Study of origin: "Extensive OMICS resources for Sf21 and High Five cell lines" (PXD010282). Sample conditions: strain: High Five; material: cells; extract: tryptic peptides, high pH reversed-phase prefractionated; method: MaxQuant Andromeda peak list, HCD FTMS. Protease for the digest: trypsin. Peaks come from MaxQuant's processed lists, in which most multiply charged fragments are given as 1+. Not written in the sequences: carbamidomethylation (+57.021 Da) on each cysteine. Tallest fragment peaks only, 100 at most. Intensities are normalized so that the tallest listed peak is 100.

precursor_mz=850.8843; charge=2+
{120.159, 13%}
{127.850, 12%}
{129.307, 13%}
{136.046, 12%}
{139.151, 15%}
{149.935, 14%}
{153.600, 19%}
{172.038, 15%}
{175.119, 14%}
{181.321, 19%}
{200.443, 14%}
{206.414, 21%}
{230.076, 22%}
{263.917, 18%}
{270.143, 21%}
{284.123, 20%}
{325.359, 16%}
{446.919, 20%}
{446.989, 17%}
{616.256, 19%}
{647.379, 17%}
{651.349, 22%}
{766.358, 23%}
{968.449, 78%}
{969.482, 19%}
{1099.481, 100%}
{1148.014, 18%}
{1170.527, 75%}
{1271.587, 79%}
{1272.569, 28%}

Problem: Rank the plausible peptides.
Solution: DSVQTAMAMDESLFR
Probability: 99%

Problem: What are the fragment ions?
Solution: 175.119 y(1); 651.349 y(5); 766.358 y(6); 968.449 y(8); 1099.481 y(9); 1170.527 y(10); 1271.587 y(11); 284.123 b(3)-H2O

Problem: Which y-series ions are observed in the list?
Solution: y1, y5, y6, y8, y9, y10 and y11.

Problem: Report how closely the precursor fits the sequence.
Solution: -0.3 ppm, based on a calculated m/z of 850.8846.

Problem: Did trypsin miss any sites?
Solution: No site was missed.